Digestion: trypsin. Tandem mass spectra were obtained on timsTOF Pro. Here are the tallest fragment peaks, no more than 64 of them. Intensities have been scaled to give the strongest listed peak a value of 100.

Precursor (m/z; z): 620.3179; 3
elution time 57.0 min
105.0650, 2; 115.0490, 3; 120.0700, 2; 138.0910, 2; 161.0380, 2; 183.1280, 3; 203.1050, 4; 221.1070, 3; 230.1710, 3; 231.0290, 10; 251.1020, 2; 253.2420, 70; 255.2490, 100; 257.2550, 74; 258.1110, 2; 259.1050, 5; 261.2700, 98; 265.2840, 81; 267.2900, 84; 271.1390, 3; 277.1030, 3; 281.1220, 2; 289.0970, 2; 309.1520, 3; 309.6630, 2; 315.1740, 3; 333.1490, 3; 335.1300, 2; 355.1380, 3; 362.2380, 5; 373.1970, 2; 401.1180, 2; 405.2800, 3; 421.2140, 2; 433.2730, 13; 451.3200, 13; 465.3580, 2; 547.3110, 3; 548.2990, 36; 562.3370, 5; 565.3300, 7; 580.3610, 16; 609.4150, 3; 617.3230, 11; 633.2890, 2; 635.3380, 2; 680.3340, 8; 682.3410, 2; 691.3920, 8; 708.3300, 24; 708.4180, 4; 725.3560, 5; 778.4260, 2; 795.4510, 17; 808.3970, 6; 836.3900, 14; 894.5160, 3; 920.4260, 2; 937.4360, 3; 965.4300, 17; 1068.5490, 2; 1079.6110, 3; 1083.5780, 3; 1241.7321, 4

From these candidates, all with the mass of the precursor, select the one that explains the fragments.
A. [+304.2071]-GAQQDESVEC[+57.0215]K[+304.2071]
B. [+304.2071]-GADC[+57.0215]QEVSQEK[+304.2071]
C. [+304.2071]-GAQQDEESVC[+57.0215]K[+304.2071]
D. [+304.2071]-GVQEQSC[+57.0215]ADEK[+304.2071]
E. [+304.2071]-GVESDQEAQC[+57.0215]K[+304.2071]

Candidate B, [+304.2071]-GADC[+57.0215]QEVSQEK[+304.2071].

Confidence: very high, 99%
What each peak is: 451.3200 -> y1; 580.3610 -> y2; 708.4180 -> y3; 795.4510 -> y4; 894.5160 -> y5; 362.2380 -> b1; 433.2730 -> b2; 548.2990 -> b3; 708.3300 -> b4; 836.3900 -> b5; 965.4300 -> b6; 691.3920 -> y3-NH3; 778.4260 -> y4-NH3; 405.2800 -> a2; 680.3340 -> a4; 808.3970 -> a5; 937.4360 -> a6